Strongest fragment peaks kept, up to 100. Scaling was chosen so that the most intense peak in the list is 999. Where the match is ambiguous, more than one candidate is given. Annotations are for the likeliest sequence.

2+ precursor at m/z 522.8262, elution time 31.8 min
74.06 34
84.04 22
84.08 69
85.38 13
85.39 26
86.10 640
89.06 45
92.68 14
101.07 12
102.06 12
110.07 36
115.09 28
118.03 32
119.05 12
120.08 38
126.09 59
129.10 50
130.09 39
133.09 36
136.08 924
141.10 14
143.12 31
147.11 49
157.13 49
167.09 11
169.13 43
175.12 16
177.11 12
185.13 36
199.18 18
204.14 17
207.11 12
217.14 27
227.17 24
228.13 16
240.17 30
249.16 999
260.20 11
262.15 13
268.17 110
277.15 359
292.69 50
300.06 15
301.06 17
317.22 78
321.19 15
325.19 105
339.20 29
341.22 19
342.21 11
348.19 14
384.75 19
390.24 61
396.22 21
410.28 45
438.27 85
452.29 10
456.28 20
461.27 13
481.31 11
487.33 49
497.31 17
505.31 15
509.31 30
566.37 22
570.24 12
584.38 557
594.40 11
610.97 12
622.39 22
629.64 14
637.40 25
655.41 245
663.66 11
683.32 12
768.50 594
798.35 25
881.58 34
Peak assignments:
84.08: immonium K-NH3
86.10: immonium L/I
126.09: immonium K(ac)-NH3
129.10: y1-H2O
130.09: y1-NH3
136.08: immonium Y
143.12: immonium K(ac)
147.11: y1
157.13: internal-LA-CO
185.13: internal-LA
199.18: internal-IL-CO
227.17: internal-IL
228.13: internal-K[Acetyl]G
240.17: internal-PK[Acetyl]-CO
249.16: a2
260.20: y2
268.17: internal-PK[Acetyl]
277.15: b2
292.69: y5(2+)
317.22: y3
325.19: internal-PK[Acetyl]G
339.20: internal-APK[Acetyl]
341.22: internal-K[Acetyl]GL
384.75: y7(2+)
390.24: b3
396.22: internal-APK[Acetyl]G
438.27: internal-PK[Acetyl]GL
452.29: internal-LAPK[Acetyl]
461.27: b4
487.33: y4
584.38: y5
655.41: y6
768.50: y7
881.58: y8
Likeliest peptide: YILAPK[Acetyl]GLK (likely, 70%) / YILAPK[Acetyl]GIK (unlikely, 20%)
These differ only by I and L, which have the same mass.

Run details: Experimental condition: method: data-dependent acquisition. Cleaved with trypsin. Fragmentation type: HCD.